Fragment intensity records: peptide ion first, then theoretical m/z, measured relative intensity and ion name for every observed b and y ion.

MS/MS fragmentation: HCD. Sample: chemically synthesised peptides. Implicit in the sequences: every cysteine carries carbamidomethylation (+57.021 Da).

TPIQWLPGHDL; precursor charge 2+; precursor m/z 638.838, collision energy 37
132.102 <4> = y1 / 199.108 <24> = b2
312.192 <14> = b3 / 384.188 <22> = y3
440.250 <13> = b4 / 441.209 <8> = y4
538.262 <100> = y5 / 626.330 <8> = b5
651.346 <18> = y6 / 739.414 <6> = b6
965.484 <3> = y8

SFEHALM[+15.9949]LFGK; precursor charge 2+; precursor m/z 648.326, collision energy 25
147.113 <18> = y1 / 204.134 <65> = y2
235.108 <39> = b2 / 351.203 <36> = y3
364.150 <13> = b3 / 416.687 <8> = b7++
464.287 <15> = y4 / 466.755 <100> = y8++
501.209 <39> = b4 / 531.276 <69> = y9++
546.763 <2> = b9++ / 572.246 <42> = b5
604.810 <19> = y10++ / 611.322 <18> = y5
685.330 <20> = b6 / 724.406 <42> = y6
795.443 <58> = y7 / 832.366 <20> = b7
932.502 <35> = y8 / 945.450 <28> = b8
1061.545 <21> = y9 / 1092.518 <28> = b9
1149.540 <11> = b10

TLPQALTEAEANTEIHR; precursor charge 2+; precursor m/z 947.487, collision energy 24
175.119 <4> = y1 / 215.139 <2> = b2
312.178 <4> = y2 / 425.262 <2> = y3
511.287 <4> = b5 / 624.372 <5> = b6
655.352 <1> = y5 / 769.395 <3> = y6
840.432 <100> = y7 / 854.462 <2> = b8
925.499 <2> = b9 / 969.475 <5> = y8
1040.512 <6> = y9 / 1054.542 <1> = b10
1169.555 <6> = y10 / 1270.602 <13> = y11
1383.686 <5> = y12 / 1454.723 <3> = y13
1582.782 <1> = y14 / 1679.835 <2> = y15

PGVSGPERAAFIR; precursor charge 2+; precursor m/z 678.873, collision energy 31
155.081 <43> = b2 / 175.119 <100> = y1
254.150 <20> = b3 / 288.203 <8> = y2
341.182 <10> = b4 / 367.227 <10> = y6++
398.203 <6> = b5 / 426.222 <2> = b9++
435.271 <4> = y3 / 461.741 <6> = b10++
480.275 <6> = y8++ / 506.309 <4> = y4
508.785 <8> = y9++ / 535.275 <12> = b11++
552.301 <8> = y10++ / 577.346 <14> = y5
591.817 <8> = b12++ / 601.836 <4> = y11++
624.299 <10> = b7 / 630.346 <10> = y12++
733.447 <12> = y6 / 780.400 <4> = b8
851.437 <4> = b9 / 922.474 <8> = b10
1069.542 <18> = b11 / 1103.596 <4> = y10
1182.627 <37> = b12